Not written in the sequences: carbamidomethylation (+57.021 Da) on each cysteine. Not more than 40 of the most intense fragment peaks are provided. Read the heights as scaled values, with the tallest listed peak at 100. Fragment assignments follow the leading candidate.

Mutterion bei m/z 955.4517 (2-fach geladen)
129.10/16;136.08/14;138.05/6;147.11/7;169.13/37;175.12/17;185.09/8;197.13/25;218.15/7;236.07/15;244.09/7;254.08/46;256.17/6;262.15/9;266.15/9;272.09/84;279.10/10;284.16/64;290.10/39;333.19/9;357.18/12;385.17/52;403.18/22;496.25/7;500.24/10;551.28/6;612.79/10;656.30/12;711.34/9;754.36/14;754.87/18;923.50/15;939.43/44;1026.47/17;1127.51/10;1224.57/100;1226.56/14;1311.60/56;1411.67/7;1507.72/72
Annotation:
- 175.12: y1 +R
- 262.15: y2 +S
- 333.19: y3 +A
- 496.25: y4 +Y
- 711.34: y6 +SQ
- 939.43: y8 +PM
- 1026.47: y9 +S
- 1127.51: y10 +T
- 1224.57: y11 +P
- 612.79: y11++
- 1311.60: y12 +S
- 656.30: y12++
- 1507.72: y14 +PV
- 754.36: y14++
- 290.10: b3 +(+27.99)-SSS
- 403.18: b4 +L
- 500.24: b5 +P
- 272.09: b3-H2O
- 385.17: b4-H2O
- 169.13: PV-CO internal
- 185.09: SP internal
- 197.13: PV internal
- 266.15: PVS-H2O internal
- 284.16: PVS internal
- 136.08: Y immonium
- 754.87: y14++ isotope
Likeliest peptide: (+27.99)-SSSLPVSPTSPMSQYASR
Estimated confidence: 70%
Also possible: SS(+27.99)SLPVSPTSPMSQYASR - 5%; SSS(+27.99)LPVSPTSPMSQYASR - 5%; S(+27.99)SSLPVSPTSPMSQYASR - 5%
The doubt is over which residue is modified.
Observed mass: 1908.889 Da

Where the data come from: The sample comes from Mus musculus. Sample conditions: genotype: wild type; material: skeletal muscle; extract: integral membrane fraction (carbonate-extracted); time: adult. Proteins were proteolysed with trypsin.